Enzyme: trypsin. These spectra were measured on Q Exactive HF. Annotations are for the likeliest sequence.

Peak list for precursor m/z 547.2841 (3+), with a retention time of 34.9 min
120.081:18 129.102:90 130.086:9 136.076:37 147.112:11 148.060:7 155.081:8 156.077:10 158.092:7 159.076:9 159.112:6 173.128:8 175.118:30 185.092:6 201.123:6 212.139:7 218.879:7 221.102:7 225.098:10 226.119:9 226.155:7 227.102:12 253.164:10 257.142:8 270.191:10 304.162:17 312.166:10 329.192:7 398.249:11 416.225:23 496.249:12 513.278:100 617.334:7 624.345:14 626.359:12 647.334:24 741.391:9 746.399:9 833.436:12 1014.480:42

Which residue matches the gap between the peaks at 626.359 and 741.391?
Between the peaks lies a gap of 115.032, matching aspartate (D), for which the residue mass is 115.027.

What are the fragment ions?
175.118 -> y1 +R; 329.192 -> y3 +GP; 416.225 -> y4 +S; 513.278 -> y5 +P; 257.142 -> y5^2; 626.359 -> y6 +I; 741.391 -> y7 +D; 270.191 -> b2 +LR; 398.249 -> b3 +Q; 624.345 -> b5 +PE; 1014.480 -> b9; 158.092 -> y1-NH3; 312.166 -> y3-NH3; 496.249 -> y5-NH3; 253.164 -> b2-NH3; 304.162 -> b5-NH3^2; 155.081 -> internal-GP; 185.092 -> internal-PS; 226.119 -> internal-QP; 227.102 -> internal-PE

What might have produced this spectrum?
LRQPESTSDIPSGPR
Estimated confidence: 99%

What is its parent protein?
THO complex subunit 2 (CNMCM8927_004225, A0AAN6BQQ3, Aspergillus lentulus), residues 1994 to 2008 (shared; other genes: 1).